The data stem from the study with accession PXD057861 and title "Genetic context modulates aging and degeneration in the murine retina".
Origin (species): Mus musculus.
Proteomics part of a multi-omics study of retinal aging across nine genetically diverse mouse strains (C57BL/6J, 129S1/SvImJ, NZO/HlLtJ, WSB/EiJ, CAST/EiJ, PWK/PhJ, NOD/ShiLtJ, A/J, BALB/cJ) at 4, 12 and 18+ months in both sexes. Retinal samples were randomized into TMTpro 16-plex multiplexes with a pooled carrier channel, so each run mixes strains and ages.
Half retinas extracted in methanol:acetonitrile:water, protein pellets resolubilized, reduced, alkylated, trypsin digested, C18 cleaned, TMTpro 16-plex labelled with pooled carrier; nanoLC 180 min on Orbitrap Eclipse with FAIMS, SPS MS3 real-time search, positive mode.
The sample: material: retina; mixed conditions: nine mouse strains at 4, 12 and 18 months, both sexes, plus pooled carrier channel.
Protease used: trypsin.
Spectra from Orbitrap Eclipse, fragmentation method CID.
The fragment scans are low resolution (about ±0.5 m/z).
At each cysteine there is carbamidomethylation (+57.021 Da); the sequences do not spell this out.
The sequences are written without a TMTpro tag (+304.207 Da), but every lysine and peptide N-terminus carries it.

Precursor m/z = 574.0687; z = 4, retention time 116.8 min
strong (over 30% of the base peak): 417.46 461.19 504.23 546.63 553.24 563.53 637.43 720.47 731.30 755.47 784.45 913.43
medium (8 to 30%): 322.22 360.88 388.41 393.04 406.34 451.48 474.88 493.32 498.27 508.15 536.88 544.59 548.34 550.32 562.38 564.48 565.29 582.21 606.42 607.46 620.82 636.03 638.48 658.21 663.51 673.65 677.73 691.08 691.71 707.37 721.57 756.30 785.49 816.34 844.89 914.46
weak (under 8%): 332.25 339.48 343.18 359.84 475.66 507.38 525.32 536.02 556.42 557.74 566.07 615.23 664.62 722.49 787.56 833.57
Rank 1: MGIGGLDKEFSDIFR
Certainty: high, 99%
Mods: only the fixed ones; Elemental formula: C91[13C]14H167N21[15N]4O29S; Matched intensity: 46%; Bonds covered: 11 of 14; Neutral mass: 2292.246 Da
What each peak is:
y2 322.22
b6++ or y3-H2O 417.46
b7++ 474.88
b2 493.32
y4 550.32
y12+++ 563.53
b3 606.42
b3 13C 607.46
y5 637.43
y5 13C 638.48
b4 663.51
b4 13C 664.62
y8++ 673.65
b8++ 691.08
b5 720.47
b5 13C 721.57
y9++ 731.30
b9++ 755.47
y6 784.45
y6 13C 785.49
y10++ 787.56
y11++ 816.34
b6 833.57
y7 913.43
y7 13C 914.46